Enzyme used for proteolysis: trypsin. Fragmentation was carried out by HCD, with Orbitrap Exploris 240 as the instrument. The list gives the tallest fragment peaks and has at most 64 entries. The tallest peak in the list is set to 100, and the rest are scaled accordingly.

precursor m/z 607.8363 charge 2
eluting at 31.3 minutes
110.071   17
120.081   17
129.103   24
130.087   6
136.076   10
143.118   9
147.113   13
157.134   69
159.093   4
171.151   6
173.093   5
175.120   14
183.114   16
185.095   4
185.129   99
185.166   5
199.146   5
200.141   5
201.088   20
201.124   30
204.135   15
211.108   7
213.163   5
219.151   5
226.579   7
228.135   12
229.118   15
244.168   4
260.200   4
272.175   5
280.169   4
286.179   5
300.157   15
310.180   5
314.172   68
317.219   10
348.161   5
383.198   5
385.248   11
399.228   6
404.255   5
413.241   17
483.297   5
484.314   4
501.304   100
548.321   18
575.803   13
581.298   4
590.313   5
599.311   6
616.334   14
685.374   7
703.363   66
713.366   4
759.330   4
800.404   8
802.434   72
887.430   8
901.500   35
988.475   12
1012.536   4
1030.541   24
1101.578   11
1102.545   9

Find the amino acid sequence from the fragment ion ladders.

The precursor ion at m/z 607.8363 carries charge 2+, so its neutral mass is 1213.658 Da.

y series, C-terminal residue first, counted from water plus a proton (19.018):
y1 147.113: +128.095 = K
y2 204.135: +57.022 = G
y3 317.219: +113.084 = L/I
y4 404.255: +87.036 = S
y5 501.304: +97.049 = P
y6 616.334: +115.030 = D
y7 703.363: +87.029 = S
y8 802.434: +99.071 = V
y9 901.500: +99.066 = V
y10 1030.541: +129.041 = maybe E
y11 1101.578: +71.037 = A
Whole peptide (MH+) minus the last y ion: 113.09 = L/I

The b series is read from the N-terminus and starts from a proton (1.007):
b2 185.129: +184.122 = a mass that would fit A + L/I
b3 314.172: +129.043 = maybe E
b4 413.241: +99.069 = V

These singly charged ions give only part of the sequence: LA{129.043}VVSDPSLGK. I and L are not distinguished.

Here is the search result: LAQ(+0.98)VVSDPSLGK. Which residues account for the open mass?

129.043 = Q(+0.98) (calculated 129.043)
Whole peptide: calculated 1213.655 Da, measured 1213.658.

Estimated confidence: very strong, 99%
Ion assignments: 129.103 is y1-H2O; 130.087 is y1-NH3; 147.113 is y1; 157.134 is a2; 171.151 is internal VV-CO; 173.093 is internal AQ(+0.98)-CO; 183.114 is internal SL-H2O; 185.129 is b2; 199.146 is internal VV; 201.088 is internal AQ(+0.98); 201.124 is internal SL; 204.135 is y2; 229.118 is internal Q(+0.98)V; 286.179 is a3; 300.157 is y6-NH3(2+); 314.172 is b3; 317.219 is y3; 385.248 is a4; 399.228 is internal AQ(+0.98)VV; 404.255 is y4; 413.241 is b4; 483.297 is y5-H2O; 501.304 is y5; 616.334 is y6; 703.363 is y7; 802.434 is y8; 901.500 is y9; 1012.536 is y10-H2O; 1030.541 is y10; 1101.578 is y11